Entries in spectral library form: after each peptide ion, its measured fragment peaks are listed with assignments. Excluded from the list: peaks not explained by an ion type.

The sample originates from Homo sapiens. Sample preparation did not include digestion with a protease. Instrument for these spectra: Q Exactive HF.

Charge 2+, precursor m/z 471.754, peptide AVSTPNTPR
70.066	100	imm(P)
72.081	76	imm(V)
74.061	22	imm(T)
143.118	87	a2
171.113	27	b2
175.119	6	y1
240.134	9	b3-H2O
272.171	5	y2
292.661	10	y5^2
584.315	50	y5
685.363	7	y6
772.395	45	y7
Confidence in the match: 0.98

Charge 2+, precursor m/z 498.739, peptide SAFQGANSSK
84.045	8	imm(Q-NH3)
84.081	46	imm(K-NH3)
120.081	100	imm(F)
129.103	56	y1-H2O
130.087	5	y1-NH3
147.113	12	y1
159.077	22	b2
306.146	6	b3
321.177	5	y3
346.174	4	y7^2
435.220	7	y4
563.279	71	y6
674.311	14	y7-NH3
691.336	10	y7
838.408	9	y8
Confidence in the match: 0.99

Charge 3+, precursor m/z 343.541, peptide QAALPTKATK
74.061	7	y1^2
84.045	30	imm(Q-NH3)
84.081	53	imm(K-NH3)
86.097	100	imm(L/I)
101.071	7	a1
129.103	62	y1-H2O
130.086	11	y1-NH3
147.113	18	y1
182.092	4	b2-H2O
183.077	9	b2-NH3
230.150	4	y2-H2O
248.161	5	y2
253.129	15	b3-H2O
319.198	13	y3
323.200	4	y6^2
366.213	22	b4-H2O
429.285	4	y4-H2O
447.294	9	y4
530.334	5	y5-H2O
548.340	15	y5
645.392	31	y6
Confidence in the match: 0.99

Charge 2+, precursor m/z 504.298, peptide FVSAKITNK
72.082	29	imm(V)
74.061	5	imm(T)
84.081	77	imm(K-NH3)
86.097	63	imm(L/I)
120.081	48	imm(F)
129.103	100	y1-H2O
147.113	9	y1
219.149	59	a2
247.144	12	b2
362.203	6	y3
430.764	4	y8^2
475.290	4	y4
743.443	4	y7-H2O
744.427	4	y7-NH3
761.452	46	y7
Confidence in the match: 0.99

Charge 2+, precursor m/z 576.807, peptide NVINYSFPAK
84.082	29	imm(K-NH3)
86.097	100	imm(L/I)
87.056	6	a1
120.081	33	imm(F)
129.103	48	y1-H2O
136.076	16	imm(Y)
141.102	13	PA-CO internal
147.113	14	y1
169.097	20	PA internal
186.124	84	a2
200.139	4	y2-H2O
201.124	10	y2-NH3
214.119	36	b2
228.134	7	IN internal
297.193	5	y3-H2O
315.203	43	y3
327.204	7	b3
462.271	8	y4
712.369	7	y6
826.412	34	y7
939.490	35	y8
Confidence in the match: 0.99

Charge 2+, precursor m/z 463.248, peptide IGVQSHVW
72.082	33	imm(V)
84.045	2	imm(Q-NH3)
86.097	100	imm(L/I)
101.072	3	imm(Q)
110.072	4	imm(H)
143.118	3	a2
159.092	4	imm(W)
171.113	12	b2
205.097	5	y1
225.099	3	SH internal
237.135	3	HV internal
270.182	1	b3
304.166	3	y2
324.167	4	SHV internal
335.147	2	QSH-H2O internal
353.157	4	QSH internal
441.226	3	y3
452.226	6	VQSH internal
528.255	3	y4
622.332	3	b6
638.306	2	y5-H2O
656.316	2	y5
812.400	7	y7
Confidence in the match: 0.99